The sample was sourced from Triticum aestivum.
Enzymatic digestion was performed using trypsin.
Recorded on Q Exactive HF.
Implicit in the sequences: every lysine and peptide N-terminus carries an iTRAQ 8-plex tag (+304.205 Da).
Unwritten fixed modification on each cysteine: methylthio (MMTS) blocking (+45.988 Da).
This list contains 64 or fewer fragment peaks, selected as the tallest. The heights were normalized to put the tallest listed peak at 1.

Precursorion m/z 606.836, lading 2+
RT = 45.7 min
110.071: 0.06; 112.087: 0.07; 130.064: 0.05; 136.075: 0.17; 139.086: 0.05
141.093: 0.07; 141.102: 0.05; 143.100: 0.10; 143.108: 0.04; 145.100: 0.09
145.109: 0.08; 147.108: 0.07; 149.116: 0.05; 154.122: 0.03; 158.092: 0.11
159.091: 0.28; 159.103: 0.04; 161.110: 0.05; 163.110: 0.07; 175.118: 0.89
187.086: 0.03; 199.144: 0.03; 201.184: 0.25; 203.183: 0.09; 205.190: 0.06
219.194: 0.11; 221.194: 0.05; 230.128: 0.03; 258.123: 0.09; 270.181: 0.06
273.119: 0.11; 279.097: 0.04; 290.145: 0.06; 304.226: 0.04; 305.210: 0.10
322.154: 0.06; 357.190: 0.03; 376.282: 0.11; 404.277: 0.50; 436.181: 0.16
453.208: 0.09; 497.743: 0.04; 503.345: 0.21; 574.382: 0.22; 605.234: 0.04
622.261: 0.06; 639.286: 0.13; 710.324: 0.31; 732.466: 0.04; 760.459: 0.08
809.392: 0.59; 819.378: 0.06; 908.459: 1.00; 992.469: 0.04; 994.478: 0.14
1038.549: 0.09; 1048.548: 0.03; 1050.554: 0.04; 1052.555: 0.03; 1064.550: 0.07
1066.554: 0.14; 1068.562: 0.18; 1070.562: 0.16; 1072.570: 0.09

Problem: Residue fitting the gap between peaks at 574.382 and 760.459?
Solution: Delta = 186.077; match: tryptophan (W) (residue mass 186.079).

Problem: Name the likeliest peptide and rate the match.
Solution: VVAWYDR
Certainty: very high

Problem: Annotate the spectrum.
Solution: 112.087 [imm R-NH3] | 136.075 [imm Y] | 158.092 [y1-NH3] | 159.091 [imm W] | 175.118 [y1] | 230.128 [AW-CO internal] | 258.123 [AW internal] | 273.119 [y2-NH3] | 279.097 [YD internal] | 290.145 [y2] | 305.210 [cleaved tag] | 357.190 [VAW internal] | 376.282 [a1] | 404.277 [b1] | 436.181 [y3-NH3] | 453.208 [y3] | 503.345 [b2] | 574.382 [b3] | 622.261 [y4-NH3] | 639.286 [y4] | 710.324 [y5] | 732.466 [a4] | 760.459 [b4] | 809.392 [y6] | 1038.549 [b6]

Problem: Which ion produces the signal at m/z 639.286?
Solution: At m/z 639.286: y4, corresponding to the last 4 residues (WYDR), charge 1+.

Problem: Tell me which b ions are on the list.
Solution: b1, b2, b3, b4 and b6.

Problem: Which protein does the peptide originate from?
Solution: Rieske domain-containing protein (LOC123150165, A0A3B6RE95), residues 153 to 159; it is shared, with other genes numbering 10.